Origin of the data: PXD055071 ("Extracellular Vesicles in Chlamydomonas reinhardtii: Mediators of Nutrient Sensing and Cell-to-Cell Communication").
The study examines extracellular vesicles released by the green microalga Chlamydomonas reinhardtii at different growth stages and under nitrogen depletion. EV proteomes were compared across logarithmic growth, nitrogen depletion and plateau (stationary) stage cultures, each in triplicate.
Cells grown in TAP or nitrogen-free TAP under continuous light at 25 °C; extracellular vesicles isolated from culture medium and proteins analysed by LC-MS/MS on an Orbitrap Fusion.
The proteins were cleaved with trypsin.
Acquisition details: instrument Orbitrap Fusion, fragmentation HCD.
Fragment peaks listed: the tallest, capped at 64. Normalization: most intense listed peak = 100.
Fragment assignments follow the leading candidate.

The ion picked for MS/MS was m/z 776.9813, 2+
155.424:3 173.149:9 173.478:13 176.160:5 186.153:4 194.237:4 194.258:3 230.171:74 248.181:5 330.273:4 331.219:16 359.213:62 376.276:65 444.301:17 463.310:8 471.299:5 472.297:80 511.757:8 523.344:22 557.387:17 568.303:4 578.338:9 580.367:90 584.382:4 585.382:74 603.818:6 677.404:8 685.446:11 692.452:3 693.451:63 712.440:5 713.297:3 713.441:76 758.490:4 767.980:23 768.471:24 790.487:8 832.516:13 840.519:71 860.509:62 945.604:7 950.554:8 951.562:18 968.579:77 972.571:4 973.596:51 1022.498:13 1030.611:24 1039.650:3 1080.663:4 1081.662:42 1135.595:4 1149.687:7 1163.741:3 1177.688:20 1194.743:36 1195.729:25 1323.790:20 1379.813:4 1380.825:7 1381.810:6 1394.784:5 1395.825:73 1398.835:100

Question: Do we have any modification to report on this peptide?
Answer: Yes, the following: a TMT 6/10/11-plex tag on the N-terminus and a TMT 6/10/11-plex tag on K9.

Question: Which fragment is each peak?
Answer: 230.171 is intact tag | 331.219 is a1 | 359.213 is b1 | 376.276 is y1 | 444.301 is a2 | 472.297 is b2 | 523.344 is y2 | 557.387 is a3 | 580.367 is y3 | 585.382 is b3 | 685.446 is a4 | 693.451 is y4 | 713.441 is b4 | 767.980 is precursor-H2O++ | 768.471 is precursor-NH3++ | 832.516 is a5 | 840.519 is y5 | 860.509 is b5 | 945.604 is a6 | 968.579 is y6 | 973.596 is b6 | 1030.611 is b7 | 1081.662 is y7 | 1149.687 is a8 | 1177.688 is b8 | 1194.743 is y8

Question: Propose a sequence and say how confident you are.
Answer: (+229.16)-ELIQFLGFK(+229.16) [confident]

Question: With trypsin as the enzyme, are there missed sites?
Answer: Zero.

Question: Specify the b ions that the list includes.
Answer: b1, b2, b3, b4, b5, b6, b7 and b8.

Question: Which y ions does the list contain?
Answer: y1, y2, y3, y4, y5, y6, y7 and y8.

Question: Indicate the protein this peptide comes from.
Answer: Chitin-binding type-2 domain-containing protein (CHLRE_08g363100v5, A0A2K3DGN6), residues 708 to 716.